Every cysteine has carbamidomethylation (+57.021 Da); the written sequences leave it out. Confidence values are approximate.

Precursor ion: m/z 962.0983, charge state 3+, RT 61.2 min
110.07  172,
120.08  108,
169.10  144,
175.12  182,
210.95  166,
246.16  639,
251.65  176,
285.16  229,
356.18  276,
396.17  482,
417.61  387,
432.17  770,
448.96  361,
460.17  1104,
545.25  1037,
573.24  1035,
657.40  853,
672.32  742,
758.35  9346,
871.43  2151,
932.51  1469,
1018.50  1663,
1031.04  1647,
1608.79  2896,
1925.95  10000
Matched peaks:
175.12,y1
246.16,y2
758.35,y7
871.43,y8
1018.50,y9
1608.79,y15
460.17,b3
573.24,b4
672.32,b5
396.17,b3-CH4SO
432.17,a3
545.25,a4
169.10,PA internal
110.07,H immonium
120.08,F immonium
Assignment: (+27.99)-M(+15.99)FHIVDTNCNPGLADHFIPANDDAR
Conf.: very low

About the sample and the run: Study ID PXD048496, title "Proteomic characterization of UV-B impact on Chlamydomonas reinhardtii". The sample was obtained from Chlamydomonas reinhardtii. The sample: material: cells, membrane-enriched pellet; treatment: UV-B; time: 16 h; medium: High Salt Medium. Digestion protease: trypsin. The mass spectrometer was Q Exactive HF.